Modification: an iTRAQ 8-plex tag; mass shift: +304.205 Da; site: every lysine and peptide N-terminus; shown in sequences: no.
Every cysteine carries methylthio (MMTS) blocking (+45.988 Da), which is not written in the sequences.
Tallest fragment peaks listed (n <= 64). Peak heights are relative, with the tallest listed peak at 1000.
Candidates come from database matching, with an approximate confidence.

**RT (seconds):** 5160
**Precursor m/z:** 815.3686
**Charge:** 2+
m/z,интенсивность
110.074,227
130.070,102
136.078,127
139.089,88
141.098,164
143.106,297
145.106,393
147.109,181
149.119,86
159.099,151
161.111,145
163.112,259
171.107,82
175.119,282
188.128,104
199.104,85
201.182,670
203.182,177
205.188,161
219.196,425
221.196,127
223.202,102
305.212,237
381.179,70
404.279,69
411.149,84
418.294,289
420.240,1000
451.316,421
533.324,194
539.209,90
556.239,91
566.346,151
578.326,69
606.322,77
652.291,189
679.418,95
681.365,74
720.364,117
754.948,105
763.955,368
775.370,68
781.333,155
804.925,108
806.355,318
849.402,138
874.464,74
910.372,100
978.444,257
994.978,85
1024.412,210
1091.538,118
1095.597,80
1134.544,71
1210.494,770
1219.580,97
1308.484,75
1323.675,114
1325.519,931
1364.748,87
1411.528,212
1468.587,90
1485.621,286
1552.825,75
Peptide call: DWNEELQSCR
Conf.: 99%
Modifications: only the fixed ones; Formula: C60[13C]7H104N19[15N]O23S2; Theoretical neutral mass: 1628.7230 Da; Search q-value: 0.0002; Residues the ladder does not order: S8-C9
Identified fragments: y1 at 175.119; whole tag at 305.212; y3 at 411.149; b1 at 420.240; y4 at 539.209; a2 at 578.326; b2 at 606.322; y5 at 652.291; b3 at 720.364; y6 at 781.333; prec-H2O++ at 806.355; b4 at 849.402; y7 at 910.372; b5 at 978.444; y8 at 1024.412; b6 at 1091.538; y9 at 1210.494; b7 at 1219.580

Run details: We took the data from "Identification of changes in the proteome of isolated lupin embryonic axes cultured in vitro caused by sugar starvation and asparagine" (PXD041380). The study covers Lupinus albus and Lupinus mutabilis. Conditions of this sample: material: embryonic axes; time: 96 h in vitro culture; medium: Heller medium. The peptides come from proteins digested with trypsin. Instrument used: Q Exactive.